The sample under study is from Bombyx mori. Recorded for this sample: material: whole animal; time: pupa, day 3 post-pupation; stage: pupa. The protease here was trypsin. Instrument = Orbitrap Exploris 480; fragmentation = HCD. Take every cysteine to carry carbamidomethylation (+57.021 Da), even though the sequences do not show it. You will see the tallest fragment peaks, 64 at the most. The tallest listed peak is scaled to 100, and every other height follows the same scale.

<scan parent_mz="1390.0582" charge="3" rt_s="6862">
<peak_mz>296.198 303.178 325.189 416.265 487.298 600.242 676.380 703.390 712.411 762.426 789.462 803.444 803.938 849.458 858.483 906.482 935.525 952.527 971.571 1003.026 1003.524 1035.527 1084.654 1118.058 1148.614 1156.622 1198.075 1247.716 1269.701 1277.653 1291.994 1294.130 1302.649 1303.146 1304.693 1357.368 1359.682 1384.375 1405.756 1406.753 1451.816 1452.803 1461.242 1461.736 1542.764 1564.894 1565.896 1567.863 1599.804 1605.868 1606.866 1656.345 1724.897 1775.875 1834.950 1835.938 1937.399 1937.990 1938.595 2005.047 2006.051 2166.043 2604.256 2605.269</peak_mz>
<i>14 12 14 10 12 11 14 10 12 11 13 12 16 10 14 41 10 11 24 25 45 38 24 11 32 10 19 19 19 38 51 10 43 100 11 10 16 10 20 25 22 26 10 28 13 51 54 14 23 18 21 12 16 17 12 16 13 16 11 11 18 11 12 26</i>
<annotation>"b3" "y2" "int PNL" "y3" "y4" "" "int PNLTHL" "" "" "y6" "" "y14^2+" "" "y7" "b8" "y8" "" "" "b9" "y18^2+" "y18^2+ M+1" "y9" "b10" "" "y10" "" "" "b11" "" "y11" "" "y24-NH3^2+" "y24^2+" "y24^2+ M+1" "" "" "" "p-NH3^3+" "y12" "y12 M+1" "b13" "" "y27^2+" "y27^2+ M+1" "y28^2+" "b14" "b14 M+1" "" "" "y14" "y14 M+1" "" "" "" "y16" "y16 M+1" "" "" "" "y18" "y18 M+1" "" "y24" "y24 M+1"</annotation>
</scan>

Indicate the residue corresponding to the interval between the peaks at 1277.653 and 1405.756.
The separation is 128.103, consistent with lysine (K) at residue mass 128.095.

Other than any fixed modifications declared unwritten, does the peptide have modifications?
No.

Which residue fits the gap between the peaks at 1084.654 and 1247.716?
The step is 163.062; tyrosine (Y) has residue mass 163.063 and matches it.

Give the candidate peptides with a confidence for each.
{"VPVPNLTHLLYGFIPICGGDGINDSLKEIEGSFQALQR": 0.99}